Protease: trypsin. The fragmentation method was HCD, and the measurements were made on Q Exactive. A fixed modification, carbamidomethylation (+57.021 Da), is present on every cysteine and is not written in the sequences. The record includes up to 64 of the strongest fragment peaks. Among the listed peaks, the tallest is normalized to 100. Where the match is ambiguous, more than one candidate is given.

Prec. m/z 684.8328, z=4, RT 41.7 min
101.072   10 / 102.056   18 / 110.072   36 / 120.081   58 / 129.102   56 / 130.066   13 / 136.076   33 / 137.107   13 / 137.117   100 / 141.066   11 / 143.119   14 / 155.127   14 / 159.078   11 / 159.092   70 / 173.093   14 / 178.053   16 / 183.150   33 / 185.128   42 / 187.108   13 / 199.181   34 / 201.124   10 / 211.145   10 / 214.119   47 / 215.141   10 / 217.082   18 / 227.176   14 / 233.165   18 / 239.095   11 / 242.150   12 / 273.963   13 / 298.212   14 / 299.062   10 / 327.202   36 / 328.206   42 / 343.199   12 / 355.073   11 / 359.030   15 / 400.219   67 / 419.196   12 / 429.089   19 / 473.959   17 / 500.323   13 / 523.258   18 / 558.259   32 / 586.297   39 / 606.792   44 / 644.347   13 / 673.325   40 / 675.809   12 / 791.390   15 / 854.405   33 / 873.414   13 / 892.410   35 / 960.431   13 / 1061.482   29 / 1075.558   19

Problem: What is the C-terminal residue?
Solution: Arginine (R).

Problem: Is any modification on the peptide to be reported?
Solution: Yes, the peptide is modified: a heavy SILAC label on R3 and a heavy SILAC label on R25.

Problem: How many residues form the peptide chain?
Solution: It contains 25 residues.

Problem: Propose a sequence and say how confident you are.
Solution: NNR[+10.0083]QPYAVSELAGHQTSAESWGTGR[+10.0083], 99%

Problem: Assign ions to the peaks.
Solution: imm(Q) = 101.072, imm(E) = 102.056, imm(H) = 110.072, imm(Y) = 136.076, imm(W) = 159.092, y1 = 185.128, y2 = 242.150, y3 = 343.199, y4 = 400.219, b7-17(2+) = 419.196, b4 = 523.258, y5 = 586.297, y6 = 673.325, b7 = 854.405, y8 = 873.414, y17(2+) = 892.410, y9 = 960.431, y10 = 1061.482

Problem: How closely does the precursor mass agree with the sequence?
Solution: Against the calculated m/z of 684.8301, the error is +3.9 ppm.

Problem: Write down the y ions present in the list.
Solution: y1, y2, y3, y4, y5, y6, y8, y9, y10 and y17.

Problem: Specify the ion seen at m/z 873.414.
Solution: m/z 873.414 corresponds to y8, i.e. the last 8 residues (AESWGTGR), charge 1+.